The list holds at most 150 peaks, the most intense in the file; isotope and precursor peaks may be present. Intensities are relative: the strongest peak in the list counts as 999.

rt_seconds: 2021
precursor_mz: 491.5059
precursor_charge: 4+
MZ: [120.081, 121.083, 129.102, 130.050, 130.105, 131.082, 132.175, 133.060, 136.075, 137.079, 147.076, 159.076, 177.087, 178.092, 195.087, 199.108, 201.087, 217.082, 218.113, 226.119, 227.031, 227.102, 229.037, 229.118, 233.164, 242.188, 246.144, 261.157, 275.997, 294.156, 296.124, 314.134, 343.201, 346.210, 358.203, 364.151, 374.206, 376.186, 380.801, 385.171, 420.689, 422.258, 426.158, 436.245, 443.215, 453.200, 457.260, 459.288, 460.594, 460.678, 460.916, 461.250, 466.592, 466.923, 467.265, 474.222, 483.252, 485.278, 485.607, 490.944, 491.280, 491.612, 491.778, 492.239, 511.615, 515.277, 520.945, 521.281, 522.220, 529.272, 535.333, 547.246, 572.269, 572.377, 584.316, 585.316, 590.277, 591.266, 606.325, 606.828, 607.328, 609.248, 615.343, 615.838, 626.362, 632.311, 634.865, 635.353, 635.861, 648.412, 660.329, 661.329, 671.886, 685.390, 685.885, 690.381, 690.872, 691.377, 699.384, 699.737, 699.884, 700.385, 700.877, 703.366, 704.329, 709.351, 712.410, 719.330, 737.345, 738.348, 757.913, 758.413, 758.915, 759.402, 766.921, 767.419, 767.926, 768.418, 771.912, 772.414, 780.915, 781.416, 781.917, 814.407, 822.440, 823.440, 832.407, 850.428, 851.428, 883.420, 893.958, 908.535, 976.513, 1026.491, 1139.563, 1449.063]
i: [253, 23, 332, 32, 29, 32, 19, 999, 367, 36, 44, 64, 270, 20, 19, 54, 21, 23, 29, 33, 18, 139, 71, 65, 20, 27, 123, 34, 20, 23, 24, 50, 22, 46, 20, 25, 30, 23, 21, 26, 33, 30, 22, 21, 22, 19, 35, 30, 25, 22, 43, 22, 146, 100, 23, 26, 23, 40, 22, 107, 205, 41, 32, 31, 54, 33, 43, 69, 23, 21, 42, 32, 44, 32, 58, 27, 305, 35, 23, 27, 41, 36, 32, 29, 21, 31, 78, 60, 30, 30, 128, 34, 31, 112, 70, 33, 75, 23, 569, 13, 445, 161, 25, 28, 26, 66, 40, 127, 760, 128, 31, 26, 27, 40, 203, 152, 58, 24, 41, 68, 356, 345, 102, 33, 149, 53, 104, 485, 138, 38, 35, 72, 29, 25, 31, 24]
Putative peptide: KGHVLLHRTPEEYPESA - 90%
PTMs: none
Error: -0.7 ppm
Intensity explained: 32%
Backbone bonds with an ion: 6 of 16
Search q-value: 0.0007
Source protein: N(G),N(G)-dimethylarginine dimethylaminohydrolase 1 (DDAH1, O94760)
Residues: 230-246
Taxon: Homo sapiens
Measured neutral mass: 1961.994 Da
Explained peaks:
- b12 2+, 699.384
- b12 2+ isotope, 699.884
- imm(Y), 136.075
- b13 2+, 780.915
- b13 2+ isotope, 781.416
- y2, 177.087
- b12 2+ 2nd isotope, 700.385
- b12 3+, 466.592
- b13 2+ 2nd isotope, 781.917
- b12 3+ isotope, 466.923
- b11 2+, 634.865
- b12-NH3 2+, 690.872
- b13 3+ isotope, 521.281
- b13-NH3 2+, 772.414
- y2-H2O, 159.076
- int. PES, 314.134
- b13 3+, 520.945
- b5, 535.333
- b13-H2O 2+, 771.912
- imm(Y) isotope, 137.079
- b15 2+, 893.958
- b12-H2O 2+, 690.381
- b6, 648.412
- y4-H2O, 385.171
- int. PES-H2O, 296.124
- int. GHV, 294.156
- b12-NH3 2+ isotope, 691.377
- y2 isotope, 178.092

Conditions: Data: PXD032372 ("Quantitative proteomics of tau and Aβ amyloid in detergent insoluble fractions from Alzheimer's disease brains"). The material is from Homo sapiens. Sample details: material: frontal cortex; clinical group: Alzheimer's disease. Digestion was done with Lys-N. Spectra were recorded on Orbitrap Eclipse using HCD fragmentation.